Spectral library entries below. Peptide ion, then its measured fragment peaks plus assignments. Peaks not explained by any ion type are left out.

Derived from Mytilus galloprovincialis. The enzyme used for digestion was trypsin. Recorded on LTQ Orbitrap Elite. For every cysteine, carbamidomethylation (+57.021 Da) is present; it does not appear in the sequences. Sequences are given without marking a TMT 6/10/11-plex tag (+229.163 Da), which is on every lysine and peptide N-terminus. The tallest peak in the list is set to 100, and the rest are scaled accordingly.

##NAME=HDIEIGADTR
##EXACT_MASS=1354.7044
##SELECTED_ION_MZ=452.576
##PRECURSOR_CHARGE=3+
mz  height  Ion
102.055  6  immonium E
110.071  2  immonium H
158.092  8  y1-NH3
175.119  14  y1
217.082  4  int. DT
230.170  14  whole tag
242.151  2  int. IGA
244.093  3  int. GAD
259.140  8  y2-NH3
276.167  64  y2
339.235  3  a1
367.229  23  b1
374.168  4  y3-NH3
391.195  5  y3
482.256  100  b2
519.253  41  y5
567.342  3  a3
595.341  18  b3
632.336  20  y6
696.387  10  a4
724.383  31  b4
743.375  5  y7-H2O
761.382  11  y7
Match confidence: near certain, 99%